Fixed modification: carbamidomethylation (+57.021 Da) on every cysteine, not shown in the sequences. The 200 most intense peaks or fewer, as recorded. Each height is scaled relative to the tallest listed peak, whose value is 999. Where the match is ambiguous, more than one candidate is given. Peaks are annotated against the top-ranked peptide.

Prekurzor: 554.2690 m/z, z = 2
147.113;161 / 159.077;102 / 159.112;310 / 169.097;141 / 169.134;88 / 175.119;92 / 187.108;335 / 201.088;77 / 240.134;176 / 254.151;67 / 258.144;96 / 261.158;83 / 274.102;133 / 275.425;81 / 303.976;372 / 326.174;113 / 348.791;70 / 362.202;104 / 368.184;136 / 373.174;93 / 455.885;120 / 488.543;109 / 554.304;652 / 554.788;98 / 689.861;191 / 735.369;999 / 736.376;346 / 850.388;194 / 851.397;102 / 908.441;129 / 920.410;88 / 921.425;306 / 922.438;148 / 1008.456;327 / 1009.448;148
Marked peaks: 147.113 = y1, 362.202 = y3, 735.369 = y6, 368.184 = y6^2, 850.388 = y7, 921.425 = y8, 1008.456 = y9, 187.108 = b2, 258.144 = b3, 373.174 = b4, 169.097 = b2-18, 240.134 = b3-18, 159.112 = a2, 159.077 = int(SA), 274.102 = int(SAD), 736.376 = y6 13C, 851.397 = y7 13C
Best candidate: VSADPEFSQK, probability 99%
Calculated mass: 1106.5244 Da | Explained intensity: 60% | From protein: Uncharacterized protein (LOC782391, G3N1E7) | Organism: Bos taurus | Neutral mass: 1106.523 Da | Residues the ladder does not order: P5-F7, S8-Q9

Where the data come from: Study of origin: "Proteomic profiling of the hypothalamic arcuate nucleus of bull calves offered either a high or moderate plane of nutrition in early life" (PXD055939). Species sampled: Bos taurus. Enzyme used for proteolysis: trypsin. Spectra were recorded on Q Exactive HF using HCD fragmentation.